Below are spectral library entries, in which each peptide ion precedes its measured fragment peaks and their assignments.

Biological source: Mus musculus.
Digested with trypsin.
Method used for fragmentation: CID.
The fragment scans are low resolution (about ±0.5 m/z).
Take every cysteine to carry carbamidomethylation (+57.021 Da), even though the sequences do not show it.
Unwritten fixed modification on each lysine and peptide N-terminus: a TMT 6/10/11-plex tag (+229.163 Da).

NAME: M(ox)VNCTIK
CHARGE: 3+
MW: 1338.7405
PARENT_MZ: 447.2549
mz	Height	Ion
187.2	7
215.2	7
238.3	7
295.8	11	y3++ or b3++
353.0	8
358.3	11	y1-H2O
361.8	21
367.0	34	b4-H2O++ or y4-H2O++
375.7	30	b4++ or y4++
376.3	100	y1
377.4	13
407.2	6
408.8	6
415.7	22
420.8	18
424.5	10
425.8	17
426.5	14	b5++
427.2	10
430.4	10
431.2	18
432.3	6
433.2	72	y5++
433.9	17
435.5	21
436.6	10
438.5	12
441.4	27	p-H2O+++
469.0	8
473.1	7
474.2	28
475.4	25
483.0	28	b6++
522.6	7
590.5	75	y3
591.5	18	y3 isotope
637.3	6
651.4	7
750.5	13	b4 or y4
865.5	10
Confidence: probable